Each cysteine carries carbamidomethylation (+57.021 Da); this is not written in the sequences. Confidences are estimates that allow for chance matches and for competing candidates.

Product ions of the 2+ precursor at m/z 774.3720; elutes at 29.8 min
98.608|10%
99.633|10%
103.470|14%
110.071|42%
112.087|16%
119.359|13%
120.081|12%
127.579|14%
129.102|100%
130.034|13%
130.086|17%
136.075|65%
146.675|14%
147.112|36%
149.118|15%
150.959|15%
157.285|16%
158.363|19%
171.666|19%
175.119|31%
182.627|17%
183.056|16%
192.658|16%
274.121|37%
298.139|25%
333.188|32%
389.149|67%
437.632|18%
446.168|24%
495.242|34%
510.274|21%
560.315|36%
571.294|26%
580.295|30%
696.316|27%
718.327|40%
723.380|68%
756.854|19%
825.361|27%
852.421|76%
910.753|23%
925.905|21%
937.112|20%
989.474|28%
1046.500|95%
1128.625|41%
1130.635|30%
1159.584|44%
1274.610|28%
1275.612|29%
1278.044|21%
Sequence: LCDLGHEYGAVTGR (90%)
Mods: only the fixed ones
Formula: C65H102N20O22S
Calculated monoisotopic mass: 1546.7198 Da
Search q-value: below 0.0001
Protein's organism: Prevotella intermedia
Measured neutral mass: 1546.729 Da
Residues the ladder does not order: L1-C2, G9-V11, T12-G13
Identified fragments:
* 110.071 = immonium H
* 112.087 = immonium R-NH3
* 136.075 = immonium Y
* 175.119 = y1
* 274.121 = b2
* 333.188 = y3
* 389.149 = b3
* 446.168 = internal CDLG
* 495.242 = y9++
* 560.315 = y6
* 571.294 = y11-H2O++
* 580.295 = y11++
* 696.316 = b6
* 723.380 = y7
* 825.361 = b7
* 852.421 = y8
* 989.474 = y9
* 1046.500 = y10
* 1159.584 = y11
* 1274.610 = y12
* 1275.612 = y12 13C

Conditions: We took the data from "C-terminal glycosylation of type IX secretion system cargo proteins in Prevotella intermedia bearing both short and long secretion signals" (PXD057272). Sample source (organism): Prevotella intermedia ATCC 25611 = DSM 20706. Sample details: strain: ATCC 25611; medium: brain-heart infusion and tryptic soy broth with hemin, vitamin K and cysteine; time: 24 h growth. Protease: trypsin. Measurements were performed with Orbitrap Fusion Lumos as the instrument.